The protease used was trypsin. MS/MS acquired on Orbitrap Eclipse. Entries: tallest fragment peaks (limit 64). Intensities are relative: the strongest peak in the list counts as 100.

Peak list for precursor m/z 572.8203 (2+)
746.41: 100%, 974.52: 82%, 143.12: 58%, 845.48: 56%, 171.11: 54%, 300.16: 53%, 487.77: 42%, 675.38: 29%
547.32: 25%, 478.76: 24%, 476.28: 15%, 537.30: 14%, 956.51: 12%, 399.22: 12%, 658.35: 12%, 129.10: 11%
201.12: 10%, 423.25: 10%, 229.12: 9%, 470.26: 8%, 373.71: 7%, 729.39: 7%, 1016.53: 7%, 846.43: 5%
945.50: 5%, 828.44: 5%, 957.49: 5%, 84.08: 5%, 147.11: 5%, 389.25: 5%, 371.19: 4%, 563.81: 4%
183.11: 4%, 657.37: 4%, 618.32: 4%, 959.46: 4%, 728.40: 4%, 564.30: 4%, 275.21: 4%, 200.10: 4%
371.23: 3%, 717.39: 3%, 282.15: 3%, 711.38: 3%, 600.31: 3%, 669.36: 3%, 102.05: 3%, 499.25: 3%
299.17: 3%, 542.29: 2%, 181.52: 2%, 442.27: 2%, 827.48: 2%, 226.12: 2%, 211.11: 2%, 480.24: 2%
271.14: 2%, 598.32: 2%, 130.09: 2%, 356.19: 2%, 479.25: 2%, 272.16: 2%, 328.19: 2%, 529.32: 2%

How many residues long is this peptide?
11 residues in total.

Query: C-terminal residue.
Lysine, i.e. K.

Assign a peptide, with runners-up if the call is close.
  AVEVAQASNKK, 0.99

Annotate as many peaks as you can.
K-NH3 immonium 84.08, E immonium 102.05, y1-H2O 129.10, y1-NH3 130.09, a2 143.12, y1 147.11, b2 171.11, internal-AQ 200.10, internal-VE-CO 201.12, internal-VE-H2O 211.11, internal-VE 229.12, internal-AQA 271.14, a3 272.16, y2 275.21, b3-H2O 282.15, internal-VAQ 299.17, b3 300.16, internal-VEV 328.19, a4 371.23, y7++ 373.71, y3 389.25, b4 399.22, y8++ 423.25, a5 442.27, b5 470.26, y4 476.28, y9-H2O++ 478.76, y9-NH3++ 479.25, y9++ 487.77, y10++ 537.30, y5 547.32, p-H2O++ 563.81, p-NH3++ 564.30, b6 598.32, y6-H2O 657.37, y6-NH3 658.35, b7 669.36, y6 675.38, y7-H2O 728.40, y7-NH3 729.39, y7 746.41, y8-H2O 827.48, y8 845.48, y9-H2O 956.51, y9-NH3 957.49, y9 974.52

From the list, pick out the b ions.
b2, b3, b4, b5, b6 and b7.